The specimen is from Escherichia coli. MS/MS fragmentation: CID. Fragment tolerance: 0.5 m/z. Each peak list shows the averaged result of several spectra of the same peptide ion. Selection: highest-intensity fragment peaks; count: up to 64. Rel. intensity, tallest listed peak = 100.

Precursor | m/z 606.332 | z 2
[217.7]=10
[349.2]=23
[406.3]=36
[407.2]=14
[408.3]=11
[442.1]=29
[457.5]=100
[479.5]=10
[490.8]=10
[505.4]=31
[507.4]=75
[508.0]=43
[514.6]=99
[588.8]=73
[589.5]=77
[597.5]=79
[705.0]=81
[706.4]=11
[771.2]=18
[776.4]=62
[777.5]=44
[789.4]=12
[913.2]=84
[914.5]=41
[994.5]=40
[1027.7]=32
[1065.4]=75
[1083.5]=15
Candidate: ALNHAVSLGMAK
Confidence: near certain
Modifications: none
Calculated mass: 1210.6492 Da
Matched intensity: 59%
Cleavages seen: 8 of 11
Source protein: 7-cyano-7-deazaguanine synthase (queC, P77756)
Species: Escherichia coli
Order not shown by the fragments: A1-L2, V6-L8
Fragment annotation: 349.2 [y3]; 406.3 [y4]; 407.2 [y4 13C]; 457.5 [y9++]; 507.4 [b5]; 514.6 [y10++]; 597.5 [prec-H2O++]; 776.4 [y8]; 789.4 [b8-NH3]; 913.2 [y9]; 994.5 [b10]; 1027.7 [y10]; 1065.4 [b11]